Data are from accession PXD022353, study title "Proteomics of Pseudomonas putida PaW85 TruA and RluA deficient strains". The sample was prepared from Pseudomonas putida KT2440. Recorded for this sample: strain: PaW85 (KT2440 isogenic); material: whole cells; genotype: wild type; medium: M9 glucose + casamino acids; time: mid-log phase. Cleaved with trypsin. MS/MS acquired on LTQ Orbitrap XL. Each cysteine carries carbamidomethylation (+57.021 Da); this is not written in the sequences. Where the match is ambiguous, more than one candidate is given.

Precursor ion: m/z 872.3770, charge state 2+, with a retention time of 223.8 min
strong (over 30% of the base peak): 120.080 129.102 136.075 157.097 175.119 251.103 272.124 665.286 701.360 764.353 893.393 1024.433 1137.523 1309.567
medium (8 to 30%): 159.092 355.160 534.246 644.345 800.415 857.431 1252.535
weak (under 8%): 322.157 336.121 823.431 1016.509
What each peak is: 175.119 y1+ +R, 534.246 y4+ +NNM, 665.286 y5+ +M, 764.353 y6+ +V, 893.393 y7+ +E, 1024.433 y8+ +M, 1137.523 y9+ +L, 1252.535 y10+ +D, 1309.567 y11+ +G, 157.097 b2+ +GV, 272.124 b3+ +D, 129.102 a2+, 136.075 Imm-Y
Putative peptide: GVDYGDLMEVMNNMR
Chance of being right: 99%
Modified residues: none
Share of listed intensity explained: 78%
Bonds covered: 11 of 14
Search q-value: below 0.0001
Residues the ladder does not order: G1-V2, N12-M14